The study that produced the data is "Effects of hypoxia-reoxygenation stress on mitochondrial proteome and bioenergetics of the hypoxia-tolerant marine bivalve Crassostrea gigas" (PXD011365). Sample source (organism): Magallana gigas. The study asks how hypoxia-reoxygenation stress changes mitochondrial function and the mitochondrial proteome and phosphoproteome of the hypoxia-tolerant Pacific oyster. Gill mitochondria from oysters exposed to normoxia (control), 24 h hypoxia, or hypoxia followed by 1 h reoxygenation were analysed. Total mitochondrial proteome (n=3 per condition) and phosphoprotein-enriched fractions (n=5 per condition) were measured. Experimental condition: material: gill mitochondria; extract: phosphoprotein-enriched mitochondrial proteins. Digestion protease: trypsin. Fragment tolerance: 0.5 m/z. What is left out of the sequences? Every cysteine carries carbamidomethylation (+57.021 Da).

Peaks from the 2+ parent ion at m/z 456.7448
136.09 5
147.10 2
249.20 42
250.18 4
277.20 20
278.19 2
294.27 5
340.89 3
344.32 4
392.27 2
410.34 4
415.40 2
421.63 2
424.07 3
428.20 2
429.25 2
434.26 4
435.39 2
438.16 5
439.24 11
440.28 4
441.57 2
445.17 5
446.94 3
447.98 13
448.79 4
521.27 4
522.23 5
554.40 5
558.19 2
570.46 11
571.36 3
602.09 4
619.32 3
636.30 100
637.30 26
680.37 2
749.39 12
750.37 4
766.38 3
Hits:
1) YLDNIFK	99%
Modifications: none
Molecular formula: C44H65N9O12
Mass error: -0.2 ppm
Cleavages seen: 5 of 6
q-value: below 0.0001
Observed mass: 911.475 Da
Order taken from the database: N4-I5
What each peak is: y1 at 147.10, a2 at 249.20, b2 at 277.20, y2 at 294.27, b3 at 392.27, p-H2O++ at 447.98, y4 at 521.27, y5 at 636.30, y5 iso1 at 637.30, y6 at 749.39, y6 iso1 at 750.37, b6 at 766.38